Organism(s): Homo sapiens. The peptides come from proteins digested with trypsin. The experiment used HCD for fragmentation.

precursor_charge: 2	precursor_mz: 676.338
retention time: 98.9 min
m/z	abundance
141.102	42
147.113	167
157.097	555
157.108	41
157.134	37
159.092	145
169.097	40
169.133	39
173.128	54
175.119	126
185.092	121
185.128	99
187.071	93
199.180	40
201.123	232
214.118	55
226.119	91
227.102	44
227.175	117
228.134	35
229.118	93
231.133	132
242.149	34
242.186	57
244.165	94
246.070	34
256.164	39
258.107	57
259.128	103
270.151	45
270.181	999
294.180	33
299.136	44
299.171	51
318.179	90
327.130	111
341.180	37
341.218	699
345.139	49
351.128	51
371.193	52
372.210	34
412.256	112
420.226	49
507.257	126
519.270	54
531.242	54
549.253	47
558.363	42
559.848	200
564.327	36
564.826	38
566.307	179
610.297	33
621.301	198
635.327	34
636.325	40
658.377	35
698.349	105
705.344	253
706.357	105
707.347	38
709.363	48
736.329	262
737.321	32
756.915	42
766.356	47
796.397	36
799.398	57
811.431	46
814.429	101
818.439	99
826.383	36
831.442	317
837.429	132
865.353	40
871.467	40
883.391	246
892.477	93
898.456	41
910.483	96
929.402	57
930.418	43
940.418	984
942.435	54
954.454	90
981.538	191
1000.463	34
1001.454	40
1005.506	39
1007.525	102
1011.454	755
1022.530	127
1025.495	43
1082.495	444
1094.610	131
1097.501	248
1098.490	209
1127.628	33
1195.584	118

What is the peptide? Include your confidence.
[+43.0058]-LLAAGFDNSC[+57.0215]IK
Reliability: 0.99
Lower-ranked matches: n/a

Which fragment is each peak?
- 270.181: b2
- 940.418: y8
- 1011.454: y9
- 341.218: b3
- 157.097: b1
- 1082.495: y10
- 736.329: y6
- 883.391: y7
- 621.301: y5
- 147.113: y1
- 507.257: y4
- 1195.584: y11
- 412.256: b4
- 185.128: internal LA
- 242.186: a2
- 420.226: y3
- 256.164: internal LAA
- 157.134: internal LA-CO

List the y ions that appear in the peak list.
y1, y3, y4, y5, y6, y7, y8, y9, y10 and y11.

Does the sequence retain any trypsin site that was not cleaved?
Missed sites: 0.